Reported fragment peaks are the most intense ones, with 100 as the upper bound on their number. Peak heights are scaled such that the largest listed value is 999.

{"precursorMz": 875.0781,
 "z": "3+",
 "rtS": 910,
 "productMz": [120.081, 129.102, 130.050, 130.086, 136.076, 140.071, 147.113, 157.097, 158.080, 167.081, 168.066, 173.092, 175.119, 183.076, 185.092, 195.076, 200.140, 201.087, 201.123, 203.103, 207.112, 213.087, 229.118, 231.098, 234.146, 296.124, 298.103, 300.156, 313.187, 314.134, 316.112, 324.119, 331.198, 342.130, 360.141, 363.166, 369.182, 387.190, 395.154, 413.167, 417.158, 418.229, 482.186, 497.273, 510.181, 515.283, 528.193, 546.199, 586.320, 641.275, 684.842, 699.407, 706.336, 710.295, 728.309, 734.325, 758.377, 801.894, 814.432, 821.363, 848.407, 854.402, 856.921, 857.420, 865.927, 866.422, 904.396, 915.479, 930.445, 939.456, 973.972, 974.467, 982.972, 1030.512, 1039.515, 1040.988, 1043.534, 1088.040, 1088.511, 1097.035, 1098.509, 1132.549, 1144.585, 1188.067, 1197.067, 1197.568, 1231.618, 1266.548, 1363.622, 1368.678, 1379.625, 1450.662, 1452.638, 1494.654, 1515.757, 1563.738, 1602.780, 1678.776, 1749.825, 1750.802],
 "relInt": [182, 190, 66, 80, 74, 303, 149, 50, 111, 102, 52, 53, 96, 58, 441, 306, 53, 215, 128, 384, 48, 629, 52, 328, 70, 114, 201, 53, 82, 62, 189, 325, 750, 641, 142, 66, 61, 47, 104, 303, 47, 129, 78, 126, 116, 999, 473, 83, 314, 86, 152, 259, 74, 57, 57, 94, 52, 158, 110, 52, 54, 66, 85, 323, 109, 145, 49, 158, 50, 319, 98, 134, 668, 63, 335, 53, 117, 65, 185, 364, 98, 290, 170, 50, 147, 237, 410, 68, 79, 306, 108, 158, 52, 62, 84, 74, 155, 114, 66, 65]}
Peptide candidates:
1. ETEADLSFQSFHSTQTDLAPSPSK (0.99)
Modified residues: none; Precursor mass error: +1.5 ppm; Backbone bonds with an ion: 22 of 23
Matched peaks:
- 147.113: y1
- 234.146: y2
- 331.198: y3
- 418.229: y4
- 515.283: y5
- 586.320: y6
- 699.407: y7
- 814.432: y8
- 915.479: y9
- 1043.534: y10
- 1144.585: y11
- 1231.618: y12
- 1368.678: y13
- 684.842: y13²⁺
- 1515.757: y14
- 758.377: y14²⁺
- 1602.780: y15
- 801.894: y15²⁺
- 865.927: y16²⁺
- 939.456: y17²⁺
- 982.972: y18²⁺
- 1039.515: y19²⁺
- 1097.035: y20²⁺
- 1132.549: y21²⁺
- 1197.067: y22²⁺
- 231.098: b2
- 360.141: b3
- 546.199: b5
- 129.102: y1-H2O
- 130.086: y1-NH3
- 313.187: y3-H2O
- 157.097: y3-H2O²⁺
- 497.273: y5-H2O
- 856.921: y16-H2O²⁺
- 930.445: y17-H2O²⁺
- 973.972: y18-H2O²⁺
- 974.467: y18-NH3²⁺
- 1030.512: y19-H2O²⁺
- 1088.511: y20-NH3²⁺
- 1188.067: y22-H2O²⁺
- 213.087: b2-H2O
- 342.130: b3-H2O
- 413.167: b4-H2O
- 528.193: b5-H2O
- 641.275: b6-H2O
- 728.309: b7-H2O
- 203.103: a2
- 167.081: internal PS-H2O
- 173.092: internal EA-CO
- 183.076: internal EA-H2O
- 185.092: internal PS
- 201.087: internal EA
- 201.123: internal LS
- 229.118: internal DL
- 298.103: internal EAD-H2O
- 300.156: internal ADL
- 316.112: internal EAD
- 363.166: internal SFQ
- 387.190: internal ADLS
- 120.081: Imm-F
- 866.422: y16²⁺+i
- 1197.568: y22²⁺+i

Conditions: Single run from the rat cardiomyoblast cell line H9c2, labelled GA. Sample conditions: strain: H9c2. The enzyme used for digestion was trypsin. MS/MS fragmentation: HCD.